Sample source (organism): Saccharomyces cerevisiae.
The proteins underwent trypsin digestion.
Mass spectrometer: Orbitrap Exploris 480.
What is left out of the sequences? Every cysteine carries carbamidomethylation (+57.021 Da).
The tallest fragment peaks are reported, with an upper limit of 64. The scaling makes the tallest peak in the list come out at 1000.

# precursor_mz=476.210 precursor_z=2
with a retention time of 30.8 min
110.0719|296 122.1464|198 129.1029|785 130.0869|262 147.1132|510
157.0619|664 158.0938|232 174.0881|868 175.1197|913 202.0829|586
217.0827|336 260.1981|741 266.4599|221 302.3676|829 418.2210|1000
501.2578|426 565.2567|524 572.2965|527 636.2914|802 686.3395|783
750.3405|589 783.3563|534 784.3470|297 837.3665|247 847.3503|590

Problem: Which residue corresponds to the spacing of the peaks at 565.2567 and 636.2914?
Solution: Peak-to-peak difference 71.0347; matches alanine (A), residue mass 71.0371.

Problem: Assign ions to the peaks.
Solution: [(175.12, "y1+"), (418.22, "y3+"), (565.26, "y4+"), (636.29, "y5+"), (750.34, "y6+"), (837.37, "y7+"), (202.08, "b2+"), (158.09, "y1-NH3+"), (501.26, "y4-CH4SO+"), (572.30, "y5-CH4SO+"), (686.34, "y6-CH4SO+"), (174.09, "a2+")]

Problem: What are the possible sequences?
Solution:
- NSNAM(+15.99)GWR | 99%

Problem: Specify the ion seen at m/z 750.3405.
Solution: m/z 750.3405 is y6+: the last 6 residues (NAMGWR), charge 1+.

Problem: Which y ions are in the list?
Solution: y1, y3, y4, y5, y6 and y7.

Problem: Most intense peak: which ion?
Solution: m/z 418.2210 corresponds to y3+, i.e. the last 3 residues (GWR), charge 1+.

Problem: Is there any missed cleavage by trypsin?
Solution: No missed cleavages.